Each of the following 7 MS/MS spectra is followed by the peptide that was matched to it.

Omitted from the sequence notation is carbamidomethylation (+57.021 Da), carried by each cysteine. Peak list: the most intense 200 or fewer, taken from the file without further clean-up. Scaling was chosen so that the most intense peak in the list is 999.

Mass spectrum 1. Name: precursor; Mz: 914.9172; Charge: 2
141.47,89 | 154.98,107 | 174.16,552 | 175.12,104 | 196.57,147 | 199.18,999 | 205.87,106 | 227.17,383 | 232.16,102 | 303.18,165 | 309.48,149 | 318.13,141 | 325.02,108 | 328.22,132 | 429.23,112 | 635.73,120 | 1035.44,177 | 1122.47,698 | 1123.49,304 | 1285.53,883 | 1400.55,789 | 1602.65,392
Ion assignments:
m/z 175.12: y1 +R
m/z 303.18: y2 +Q
m/z 1035.44: y8
m/z 1122.47: y9 +S
m/z 1285.53: y10 +Y
m/z 1400.55: y11 +D
m/z 1602.65: y13 +TT
m/z 227.17: b2 +LL
m/z 328.22: b3 +T
m/z 199.18: a2
m/z 318.13: internal TTD
Peptide: LLTTDYSDDEEMLQR
Match confidence: confident, 99%
Molecular formula: C76H121N19O31S
Residues the ladder does not order: D8-L13

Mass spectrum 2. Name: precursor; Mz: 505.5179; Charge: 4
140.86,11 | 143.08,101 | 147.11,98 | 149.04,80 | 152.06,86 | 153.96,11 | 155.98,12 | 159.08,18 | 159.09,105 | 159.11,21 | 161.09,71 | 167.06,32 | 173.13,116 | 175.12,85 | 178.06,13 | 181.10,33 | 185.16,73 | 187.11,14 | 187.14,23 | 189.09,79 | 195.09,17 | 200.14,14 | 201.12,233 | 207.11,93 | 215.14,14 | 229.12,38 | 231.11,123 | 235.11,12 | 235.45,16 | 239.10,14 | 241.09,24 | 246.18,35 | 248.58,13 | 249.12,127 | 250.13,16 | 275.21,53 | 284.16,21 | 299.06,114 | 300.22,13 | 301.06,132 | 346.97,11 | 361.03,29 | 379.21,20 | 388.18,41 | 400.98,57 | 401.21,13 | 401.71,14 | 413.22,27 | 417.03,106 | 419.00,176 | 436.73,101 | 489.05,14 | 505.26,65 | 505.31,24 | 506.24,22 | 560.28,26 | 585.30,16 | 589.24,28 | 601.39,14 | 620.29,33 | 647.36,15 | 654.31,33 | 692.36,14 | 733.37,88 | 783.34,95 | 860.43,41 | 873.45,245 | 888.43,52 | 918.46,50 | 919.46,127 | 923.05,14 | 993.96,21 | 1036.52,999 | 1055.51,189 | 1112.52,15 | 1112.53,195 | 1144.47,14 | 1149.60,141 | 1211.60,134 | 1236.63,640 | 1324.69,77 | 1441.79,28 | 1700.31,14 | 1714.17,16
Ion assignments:
m/z 147.11: y1 +K
m/z 275.21: y2 +K
m/z 620.29: y5 +DDD
m/z 733.37: y6 +I
m/z 919.46: y8 +SV
m/z 692.36: y12^2+
m/z 201.12: b2 +LS
m/z 888.43: b9
m/z 187.11: y3-17^2+
m/z 585.30: b12-18^2+
m/z 173.13: a2
m/z 860.43: a9
Peptide: LSGLGHAHDLVSVIDDDKK
Match confidence: fairly confident, 90%
Molecular formula: C87H143N25O30
Residues the ladder does not order: L1-S2, G3-A7, H8-D9, L10-V11, S12-V13

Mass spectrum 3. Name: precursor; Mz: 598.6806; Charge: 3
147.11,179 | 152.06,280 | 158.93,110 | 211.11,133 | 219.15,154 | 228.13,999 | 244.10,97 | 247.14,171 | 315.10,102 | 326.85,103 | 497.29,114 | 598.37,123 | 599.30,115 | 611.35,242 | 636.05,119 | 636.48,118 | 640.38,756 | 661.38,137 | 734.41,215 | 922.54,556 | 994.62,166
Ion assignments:
m/z 640.38: y6
m/z 922.54: y9 +PGK
m/z 497.29: y10^2+ +A
m/z 611.35: y12^2+ +LD
m/z 734.41: y14^2+ +FV
m/z 228.13: b2 +LN
m/z 211.11: b2-17
m/z 219.15: internal VF-28
m/z 247.14: internal VF
Peptide: LNVFVLDAPGKPTGPIR
Match confidence: fairly confident, 90%
Molecular formula: C83H136N22O22
Residues the ladder does not order: L1-N2, F4-V5, L6-D7, P9-K11, P12-R17

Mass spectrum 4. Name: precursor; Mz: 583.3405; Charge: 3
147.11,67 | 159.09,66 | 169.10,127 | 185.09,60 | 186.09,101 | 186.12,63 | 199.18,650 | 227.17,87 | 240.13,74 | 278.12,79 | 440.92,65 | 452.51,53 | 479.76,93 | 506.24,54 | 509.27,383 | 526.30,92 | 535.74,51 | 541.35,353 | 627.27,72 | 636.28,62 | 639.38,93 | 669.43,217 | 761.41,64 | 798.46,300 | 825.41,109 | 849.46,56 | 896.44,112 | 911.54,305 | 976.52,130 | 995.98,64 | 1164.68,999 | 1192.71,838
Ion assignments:
m/z 147.11: y1 +K
m/z 798.46: y7
m/z 911.54: y8 +I
m/z 1192.71: y11 +PAI
m/z 227.17: b2 +II
m/z 199.18: a2
m/z 240.13: internal APA
Peptide: IIEEAPAIIASSHIRK
Match confidence: fairly confident, 90%
Molecular formula: C78H134N22O23
Residues the ladder does not order: E3-A5, P6-I8, A10-R15

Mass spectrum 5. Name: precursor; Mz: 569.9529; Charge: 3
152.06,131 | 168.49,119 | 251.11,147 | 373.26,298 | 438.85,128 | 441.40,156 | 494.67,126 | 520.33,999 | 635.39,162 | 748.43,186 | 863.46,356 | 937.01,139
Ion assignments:
m/z 373.26: y3 +VVR
m/z 520.33: y4 +F
m/z 748.43: y6 +DL
m/z 863.46: y7 +D
Peptide: DEKEETIDDLFVVR
Match confidence: fairly confident, 90%
Molecular formula: C74H118N18O28
Residues the ladder does not order: D1-I7, D9-L10, V12-R14

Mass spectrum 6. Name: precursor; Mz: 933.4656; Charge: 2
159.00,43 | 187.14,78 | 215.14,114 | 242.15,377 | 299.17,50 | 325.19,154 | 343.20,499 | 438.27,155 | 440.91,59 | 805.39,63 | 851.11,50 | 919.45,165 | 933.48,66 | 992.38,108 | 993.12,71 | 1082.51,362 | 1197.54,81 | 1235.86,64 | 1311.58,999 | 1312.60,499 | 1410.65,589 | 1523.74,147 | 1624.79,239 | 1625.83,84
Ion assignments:
m/z 919.45: y8
m/z 1082.51: y9 +Y
m/z 1197.54: y10 +D
m/z 1311.58: y11 +N
m/z 1410.65: y12 +V
m/z 1523.74: y13 +L
m/z 1624.79: y14 +T
m/z 242.15: b2 +LQ
m/z 343.20: b3 +T
m/z 325.19: b3-18
m/z 438.27: b4-18
m/z 187.14: internal TL-28
m/z 215.14: internal TL
Peptide: LQTLVNDYNTTEEVAR
Match confidence: fairly confident, 90%
Molecular formula: C79H128N22O30
Residues the ladder does not order: L1-Q2, N9-R16

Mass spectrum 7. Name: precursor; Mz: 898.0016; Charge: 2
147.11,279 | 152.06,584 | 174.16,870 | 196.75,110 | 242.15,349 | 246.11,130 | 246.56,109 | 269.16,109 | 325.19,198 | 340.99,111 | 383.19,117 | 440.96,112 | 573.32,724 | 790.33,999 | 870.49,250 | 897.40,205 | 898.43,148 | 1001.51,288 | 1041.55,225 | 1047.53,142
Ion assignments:
m/z 147.11: y1 +K
m/z 573.32: y5
m/z 870.49: y8 +PLS
m/z 1041.55: y10 +GN
m/z 242.15: b2 +IQ
m/z 325.19: b3-18
Peptide: IQTLGLQGNPLSPEISK
Match confidence: fairly confident, 90%
Molecular formula: C79H135N21O26
Residues the ladder does not order: I1-Q2, T3-Q7, G8-N9, P10-S12, P13-S16

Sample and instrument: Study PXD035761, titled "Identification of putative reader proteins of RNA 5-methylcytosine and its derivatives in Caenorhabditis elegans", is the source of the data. Organism(s): Caenorhabditis elegans. Digestion protease: trypsin. For these measurements the instrument was Q Exactive. Fragments with a clear isotope pattern were recalculated as singly charged ions.